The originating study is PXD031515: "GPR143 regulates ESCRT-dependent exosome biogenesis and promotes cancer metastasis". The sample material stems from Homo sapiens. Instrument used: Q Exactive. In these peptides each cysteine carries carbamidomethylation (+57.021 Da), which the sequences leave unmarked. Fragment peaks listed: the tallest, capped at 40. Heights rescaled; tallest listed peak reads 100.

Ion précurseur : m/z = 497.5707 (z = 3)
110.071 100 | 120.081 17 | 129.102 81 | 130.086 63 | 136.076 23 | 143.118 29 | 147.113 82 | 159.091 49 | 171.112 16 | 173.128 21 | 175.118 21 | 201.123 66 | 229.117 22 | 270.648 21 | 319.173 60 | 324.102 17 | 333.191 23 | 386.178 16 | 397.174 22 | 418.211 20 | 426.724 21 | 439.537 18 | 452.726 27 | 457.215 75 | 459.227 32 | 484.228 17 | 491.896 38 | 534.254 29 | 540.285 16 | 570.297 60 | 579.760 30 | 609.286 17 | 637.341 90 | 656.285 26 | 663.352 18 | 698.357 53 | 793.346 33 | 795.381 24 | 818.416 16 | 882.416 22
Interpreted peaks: 147.113 (y1 +K) | 333.191 (y2 +W) | 656.285 (y4 +CY) | 793.346 (y5 +H) | 397.174 (y5(2+)) | 459.227 (y10(3+)) | 386.178 (b3 +DRN) | 457.215 (b4 +A) | 570.297 (b5 +L) | 698.357 (b6 +Q) | 418.211 (b7(2+) +H) | 579.760 (b9(2+) +CY) | 129.102 (y1-H2O) | 130.086 (y1-NH3) | 491.896 (precursor-NH3(3+)) | 324.102 (internal-CY) | 110.071 (Imm-H) | 136.076 (Imm-Y) | 159.091 (Imm-W)
Sequence: DRNALQHCYWK - confident, 99%
Chemical formula: C65H95N21O18S | Precursor mass error: +1.2 ppm | Bond coverage: 8 of 10 | From protein: Lymphoid-specific helicase (HELLS, Q9NRZ9) | Protein positions: 339-349 | Organism: Homo sapiens | Measured neutral mass: 1489.690 Da | Residues whose order the peaks leave open: R2-N3, C8-Y9